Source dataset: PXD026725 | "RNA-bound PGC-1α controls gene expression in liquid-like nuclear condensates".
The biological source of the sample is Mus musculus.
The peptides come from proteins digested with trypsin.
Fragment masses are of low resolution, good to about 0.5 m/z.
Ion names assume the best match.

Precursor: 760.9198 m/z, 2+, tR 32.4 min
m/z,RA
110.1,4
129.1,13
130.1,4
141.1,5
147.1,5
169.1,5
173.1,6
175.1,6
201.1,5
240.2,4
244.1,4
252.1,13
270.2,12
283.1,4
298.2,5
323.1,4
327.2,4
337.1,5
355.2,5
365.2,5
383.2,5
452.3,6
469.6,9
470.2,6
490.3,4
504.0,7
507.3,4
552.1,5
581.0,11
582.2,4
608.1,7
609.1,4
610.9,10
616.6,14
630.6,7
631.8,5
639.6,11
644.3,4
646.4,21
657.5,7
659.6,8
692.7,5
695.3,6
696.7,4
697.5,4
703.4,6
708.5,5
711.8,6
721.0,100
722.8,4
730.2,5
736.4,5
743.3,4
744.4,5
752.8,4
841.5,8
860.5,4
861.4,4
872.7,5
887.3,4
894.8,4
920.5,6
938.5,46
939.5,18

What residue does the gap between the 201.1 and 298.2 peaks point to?
gap=97.1; residue=proline (P); residue mass=97.1

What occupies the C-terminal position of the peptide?
Lysine (K).

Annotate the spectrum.
m/z 147.1: y1+
m/z 244.1: y2+
m/z 657.5: y6+
m/z 744.4: y7+
m/z 841.5: y8+
m/z 938.5: y9+
m/z 201.1: b2+
m/z 298.2: b3+
m/z 470.2: b5+
m/z 129.1: y1-H2O+
m/z 920.5: y9-H2O+
m/z 452.3: b5-H2O+
m/z 173.1: a2+
m/z 270.2: a3+
m/z 639.6: b13++ or y6-H2O+
m/z 939.5: y9+ isotope

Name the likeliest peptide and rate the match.
1. EAPATLPPSPTKSPK - 99%

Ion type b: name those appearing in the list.
b2, b3 and b5.

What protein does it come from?
Nascent polypeptide-associated complex subunit alpha, muscle-specific form (Naca, P70670), residues 1571 to 1585.

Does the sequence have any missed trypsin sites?
Yes: after K12 (1 in all).

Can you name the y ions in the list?
y1, y2, y6, y7, y8 and y9.